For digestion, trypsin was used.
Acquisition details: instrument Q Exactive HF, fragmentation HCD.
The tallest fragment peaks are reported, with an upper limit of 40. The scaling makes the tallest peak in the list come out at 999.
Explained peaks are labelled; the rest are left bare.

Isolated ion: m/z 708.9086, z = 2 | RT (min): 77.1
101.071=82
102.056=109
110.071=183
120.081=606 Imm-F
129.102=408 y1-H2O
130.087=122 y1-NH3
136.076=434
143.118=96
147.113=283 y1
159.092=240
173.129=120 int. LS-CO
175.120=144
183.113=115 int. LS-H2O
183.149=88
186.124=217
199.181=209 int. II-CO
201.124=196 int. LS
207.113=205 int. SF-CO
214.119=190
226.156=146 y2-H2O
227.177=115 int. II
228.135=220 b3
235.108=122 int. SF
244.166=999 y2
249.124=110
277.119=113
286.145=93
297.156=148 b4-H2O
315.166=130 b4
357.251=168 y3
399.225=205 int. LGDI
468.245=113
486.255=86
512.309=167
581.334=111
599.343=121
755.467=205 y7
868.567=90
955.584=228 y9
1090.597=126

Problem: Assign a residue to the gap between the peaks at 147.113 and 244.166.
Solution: A difference of 97.053 is observed; it matches proline (P), residue mass 97.053.

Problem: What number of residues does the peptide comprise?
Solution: Peptide length = 14 residues.

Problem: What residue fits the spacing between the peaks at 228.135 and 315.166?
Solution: Gap: 87.031 | Match: serine (S) | Residue mass: 87.032

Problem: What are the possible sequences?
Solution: GGLSFSLGDIIIPK
Probability correct: 0.99

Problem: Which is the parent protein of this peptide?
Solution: DNA-directed RNA polymerase subunit beta' (rpoC, A0ABU7IWX8, Maribacter cobaltidurans), residues 651 to 664.

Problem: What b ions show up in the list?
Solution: b3 and b4.

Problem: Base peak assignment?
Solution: At m/z 244.166 the ion is y2, which denotes the last 2 residues (PK), charge 1+.

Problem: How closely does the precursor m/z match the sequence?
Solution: From the calculated m/z, 708.9085, an error of +0.2 ppm follows.